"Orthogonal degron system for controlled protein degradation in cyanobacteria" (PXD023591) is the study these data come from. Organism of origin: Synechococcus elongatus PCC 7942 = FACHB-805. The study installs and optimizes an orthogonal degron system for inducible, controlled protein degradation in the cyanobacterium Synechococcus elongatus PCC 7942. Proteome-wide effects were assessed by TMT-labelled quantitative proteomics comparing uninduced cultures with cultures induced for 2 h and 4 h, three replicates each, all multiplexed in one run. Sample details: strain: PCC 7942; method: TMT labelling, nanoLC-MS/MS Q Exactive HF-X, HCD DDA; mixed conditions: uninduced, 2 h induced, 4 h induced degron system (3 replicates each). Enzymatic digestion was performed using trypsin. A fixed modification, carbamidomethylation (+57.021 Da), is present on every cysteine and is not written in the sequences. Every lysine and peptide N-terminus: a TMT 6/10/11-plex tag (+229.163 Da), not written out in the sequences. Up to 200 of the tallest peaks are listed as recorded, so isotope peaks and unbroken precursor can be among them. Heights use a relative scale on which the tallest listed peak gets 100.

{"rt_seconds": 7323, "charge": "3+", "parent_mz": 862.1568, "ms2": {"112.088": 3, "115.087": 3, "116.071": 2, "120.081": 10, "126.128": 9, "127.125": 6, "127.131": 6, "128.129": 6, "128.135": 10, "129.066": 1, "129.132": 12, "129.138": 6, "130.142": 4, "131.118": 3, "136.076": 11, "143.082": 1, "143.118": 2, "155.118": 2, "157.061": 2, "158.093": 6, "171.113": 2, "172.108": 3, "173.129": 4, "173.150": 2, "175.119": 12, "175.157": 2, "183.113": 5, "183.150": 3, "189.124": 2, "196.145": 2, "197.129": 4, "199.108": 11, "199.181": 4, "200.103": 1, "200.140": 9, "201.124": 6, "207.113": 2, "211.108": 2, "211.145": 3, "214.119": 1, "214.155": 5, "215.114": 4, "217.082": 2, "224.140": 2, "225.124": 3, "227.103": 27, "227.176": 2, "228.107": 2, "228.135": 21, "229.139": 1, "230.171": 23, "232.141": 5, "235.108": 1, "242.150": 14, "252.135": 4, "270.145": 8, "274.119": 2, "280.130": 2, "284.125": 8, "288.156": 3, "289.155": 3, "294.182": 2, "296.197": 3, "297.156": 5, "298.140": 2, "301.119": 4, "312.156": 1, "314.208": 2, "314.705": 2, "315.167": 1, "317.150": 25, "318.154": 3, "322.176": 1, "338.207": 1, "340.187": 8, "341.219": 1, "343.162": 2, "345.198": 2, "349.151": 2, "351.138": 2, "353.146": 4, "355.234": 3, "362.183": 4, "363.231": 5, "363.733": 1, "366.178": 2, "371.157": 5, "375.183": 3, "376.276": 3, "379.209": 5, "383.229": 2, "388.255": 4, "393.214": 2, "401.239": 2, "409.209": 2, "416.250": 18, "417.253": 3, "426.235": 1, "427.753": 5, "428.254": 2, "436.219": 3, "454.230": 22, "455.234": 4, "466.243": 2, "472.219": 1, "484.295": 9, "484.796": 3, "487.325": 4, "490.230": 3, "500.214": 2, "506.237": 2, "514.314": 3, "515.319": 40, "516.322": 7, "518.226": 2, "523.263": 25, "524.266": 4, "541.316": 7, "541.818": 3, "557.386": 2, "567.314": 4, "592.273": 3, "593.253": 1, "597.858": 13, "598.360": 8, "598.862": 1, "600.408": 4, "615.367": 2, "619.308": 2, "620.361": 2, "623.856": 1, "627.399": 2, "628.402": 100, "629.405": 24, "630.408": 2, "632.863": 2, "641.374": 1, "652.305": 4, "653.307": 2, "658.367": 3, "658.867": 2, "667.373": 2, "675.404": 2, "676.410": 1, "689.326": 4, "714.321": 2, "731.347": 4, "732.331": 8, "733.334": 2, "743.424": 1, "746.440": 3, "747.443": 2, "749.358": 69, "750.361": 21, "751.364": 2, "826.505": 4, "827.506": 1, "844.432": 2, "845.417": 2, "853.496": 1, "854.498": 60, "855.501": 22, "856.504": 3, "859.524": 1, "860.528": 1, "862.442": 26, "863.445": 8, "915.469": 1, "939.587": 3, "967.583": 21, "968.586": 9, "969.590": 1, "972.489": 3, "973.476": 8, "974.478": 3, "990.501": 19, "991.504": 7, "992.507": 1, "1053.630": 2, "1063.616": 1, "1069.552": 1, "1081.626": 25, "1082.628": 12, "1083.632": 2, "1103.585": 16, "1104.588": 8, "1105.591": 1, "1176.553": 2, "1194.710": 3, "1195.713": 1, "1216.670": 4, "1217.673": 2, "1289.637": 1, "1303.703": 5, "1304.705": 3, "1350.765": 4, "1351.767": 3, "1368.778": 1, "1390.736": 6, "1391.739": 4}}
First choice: WVLPELNLSSLLQLPEGSFGR 90%
Modifications: only the fixed ones | Calculated mass: 2583.4264 Da | Backbone bonds with an ion: 18 of 20 | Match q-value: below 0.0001 | Stretches of unproven order: P4-E5, Q13-L14
Matched peaks: {"628.402": "b3+", "749.358": "y7+", "854.498": "b5+", "515.319": "b2+", "227.103": "internal PE", "523.263": "y5+", "1081.626": "b7+", "629.405": "b3+ isotope", "230.171": "whole tag", "454.230": "internal PELN", "855.501": "b5+ isotope", "967.583": "b6+", "228.135": "internal LN", "750.361": "y7+ isotope", "990.501": "y9+", "416.250": "b1+", "1103.585": "y10+", "242.150": "internal LQ", "175.119": "y1+", "129.132": "tag reporter", "1082.628": "b7+ isotope", "199.108": "internal PE-CO", "120.081": "imm F", "128.135": "tag reporter", "200.140": "internal LN-CO", "126.128": "tag reporter", "968.586": "b6+ isotope", "732.331": "y7-NH3+", "1104.588": "y10+ isotope", "284.125": "internal PEG", "340.187": "internal LPE", "270.145": "internal LSS-H2O", "973.476": "y9-NH3+", "516.322": "b2+ isotope", "991.504": "y9+ isotope", "1390.736": "y13+", "201.124": "internal LS", "129.138": "tag reporter", "128.129": "tag reporter", "127.131": "tag reporter", "127.125": "tag reporter", "158.093": "y1-NH3+", "183.113": "internal LS-H2O", "371.157": "internal PEGS", "1303.703": "y12+", "297.156": "internal NLS-H2O", "379.209": "y3+", "232.141": "y2+", "214.155": "internal LQ-CO", "524.266": "y5+ isotope", "173.129": "internal LS-CO", "1350.765": "b10-H2O+", "567.314": "internal PELNL", "487.325": "a2+", "826.505": "a5+", "215.114": "y2-NH3+", "130.142": "tag reporter", "652.305": "y6+", "1391.739": "y13+ isotope", "388.255": "a1+", "362.183": "y3-NH3+", "455.234": "internal PELN isotope", "731.347": "y7-H2O+", "199.181": "internal LL-CO", "600.408": "a3+", "1216.670": "y11+", "972.489": "y9-H2O+", "1304.705": "y12+ isotope", "355.234": "internal LLQ", "288.156": "internal LSS", "211.145": "internal LP", "375.183": "y7++", "183.150": "internal LP-CO", "1194.710": "b8+", "1351.767": "b10-H2O+ isotope", "856.504": "b5+ 2nd isotope", "974.478": "y9-NH3+ isotope", "939.587": "a6+", "112.088": "imm R-NH3", "417.253": "b1+ isotope", "296.197": "internal SLL-H2O", "506.237": "y5-NH3+", "466.243": "y4+", "227.176": "internal LL", "751.364": "y7+ 2nd isotope", "733.334": "y7-NH3+ isotope", "428.254": "internal LNLS", "1053.630": "a7+", "630.408": "b3+ 2nd isotope", "845.417": "y8-NH3+", "349.151": "internal GSFG", "401.239": "internal LSSL", "1083.632": "b7+ 2nd isotope", "1217.673": "y11+ isotope", "518.226": "internal PEGSF", "314.208": "internal SLL", "844.432": "y8-H2O+", "228.107": "internal PE isotope", "653.307": "y6+ isotope", "366.178": "y7-H2O++", "207.113": "internal SF-CO", "341.219": "internal LNL", "235.108": "internal SF", "1195.713": "b8+ isotope", "322.176": "internal LPE-H2O", "827.506": "a5+ isotope", "315.167": "internal NLS", "229.139": "internal LN isotope", "969.590": "b6+ 2nd isotope", "1368.778": "b10+", "992.507": "y9+ 2nd isotope", "1105.591": "y10+ 2nd isotope", "1063.616": "b7-H2O+"}